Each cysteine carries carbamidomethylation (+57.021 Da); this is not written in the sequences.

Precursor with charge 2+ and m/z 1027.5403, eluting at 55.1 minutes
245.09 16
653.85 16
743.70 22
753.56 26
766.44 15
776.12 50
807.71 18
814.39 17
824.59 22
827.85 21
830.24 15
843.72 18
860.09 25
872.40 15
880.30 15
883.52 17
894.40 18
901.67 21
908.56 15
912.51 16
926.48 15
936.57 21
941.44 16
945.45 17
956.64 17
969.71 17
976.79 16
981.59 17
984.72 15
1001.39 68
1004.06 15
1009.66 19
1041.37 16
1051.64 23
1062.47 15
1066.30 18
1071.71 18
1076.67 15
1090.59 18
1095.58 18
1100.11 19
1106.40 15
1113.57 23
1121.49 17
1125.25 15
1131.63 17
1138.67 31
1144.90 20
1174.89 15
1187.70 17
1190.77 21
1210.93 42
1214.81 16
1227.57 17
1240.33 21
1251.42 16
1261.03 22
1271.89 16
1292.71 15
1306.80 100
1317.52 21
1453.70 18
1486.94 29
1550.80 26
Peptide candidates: {"FSTPAPM(+15.99)PASGGLAPTVLAPR": "90%"}
Mods: oxidation on M7
Chemical formula: C92H148N24O27S
Calculated monoisotopic mass: 2053.0666 Da
Bond coverage: 8 of 20
Source protein: Synaptopodin 2-like protein (SYNPO2L, A0A6J0TH30)
Position in protein: 969-989
Species: Pogona vitticeps
Order not shown by the fragments: F1-T3, P4-A5, P8-A9, G11-L13, P15-R21
Fragment matches: y7 753.56, y8 824.59, y11 1051.64, y12 1138.67, y14 1306.80, y14++ 653.85, y15 1453.70, y16 1550.80, y16++ 776.12, y18++ 860.09

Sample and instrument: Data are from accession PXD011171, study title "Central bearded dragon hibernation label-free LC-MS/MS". The sample material stems from Pogona vitticeps. The digesting enzyme was trypsin. Instrument for these spectra: Orbitrap Fusion Lumos. Low-resolution MS/MS; allow 0.5 m/z on fragment masses.